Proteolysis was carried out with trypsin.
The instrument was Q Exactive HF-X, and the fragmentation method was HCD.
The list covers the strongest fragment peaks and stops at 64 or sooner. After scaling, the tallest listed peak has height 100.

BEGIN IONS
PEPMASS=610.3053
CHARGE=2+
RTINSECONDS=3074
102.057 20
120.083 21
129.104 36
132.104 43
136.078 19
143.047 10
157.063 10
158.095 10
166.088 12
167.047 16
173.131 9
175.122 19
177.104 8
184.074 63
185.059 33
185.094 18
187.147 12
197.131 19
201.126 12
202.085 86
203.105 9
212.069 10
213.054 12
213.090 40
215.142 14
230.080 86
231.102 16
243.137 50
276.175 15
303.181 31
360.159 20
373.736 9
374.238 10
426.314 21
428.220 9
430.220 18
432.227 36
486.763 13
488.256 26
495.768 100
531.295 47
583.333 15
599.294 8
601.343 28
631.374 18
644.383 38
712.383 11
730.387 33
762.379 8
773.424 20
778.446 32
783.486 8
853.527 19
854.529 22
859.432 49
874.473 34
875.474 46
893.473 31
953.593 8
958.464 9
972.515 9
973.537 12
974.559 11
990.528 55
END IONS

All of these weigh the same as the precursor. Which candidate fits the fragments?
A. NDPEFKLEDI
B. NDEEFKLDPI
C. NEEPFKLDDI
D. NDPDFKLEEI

D fits best.

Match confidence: 99%
Peak annotations: y1 (132.104), y5 (631.374), y6 (778.446), y7 (893.473), y8 (990.528), y8^2+ (495.768), b2 (230.080), y2-18 (243.137), y8-18 (972.515), y8-18^2+ (486.763), b2-18 (212.069), b2-17 (213.054), a2 (202.085), int(PDF) (360.159), int(PDFK) (488.256), int(PDFKL) (601.343), int(PDFKLE) (730.387), E immonium (102.057), F immonium (120.083)
Looks chimeric with: KLLAPGTTAVTELVEQR (3+, m/z 609.36): y1 (175.122), y2 (303.181), b4 (426.314), y3 (432.227), y4 (531.295), y5 (644.383), y6 (773.424), b9 (853.527), y7 (874.473)